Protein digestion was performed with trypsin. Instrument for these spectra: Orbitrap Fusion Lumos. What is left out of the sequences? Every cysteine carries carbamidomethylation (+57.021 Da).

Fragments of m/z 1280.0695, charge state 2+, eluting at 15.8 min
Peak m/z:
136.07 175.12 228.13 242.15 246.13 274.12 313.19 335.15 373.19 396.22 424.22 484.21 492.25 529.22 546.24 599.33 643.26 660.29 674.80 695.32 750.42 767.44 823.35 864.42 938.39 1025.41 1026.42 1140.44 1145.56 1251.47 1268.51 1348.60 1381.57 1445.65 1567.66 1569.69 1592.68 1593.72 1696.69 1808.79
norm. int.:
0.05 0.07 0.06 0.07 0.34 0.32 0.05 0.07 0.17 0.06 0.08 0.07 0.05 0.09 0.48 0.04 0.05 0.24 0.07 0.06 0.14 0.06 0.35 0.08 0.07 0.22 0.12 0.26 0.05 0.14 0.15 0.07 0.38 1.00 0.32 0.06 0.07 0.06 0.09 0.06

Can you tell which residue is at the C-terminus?
Arginine, written R.

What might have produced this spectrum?
CIVQSYLQWLQDSDYNPNCR [near certain, 99%]

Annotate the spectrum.
y1 = 175.12, y2 = 335.15, y4 = 546.24, y5 = 660.29, y6 = 823.35, y8 = 1025.41, y9 = 1140.44, y11 = 1381.57, y12 = 1567.66, y14 = 1808.79, b2 = 274.12, b3 = 373.19, b7 = 864.42, y4-NH3 = 529.22, y5-NH3 = 643.26, y10-NH3 = 1251.47, a2 = 246.13, VQ internal = 228.13, LQ internal = 242.15, QSYL internal = 492.25, Y immonium = 136.07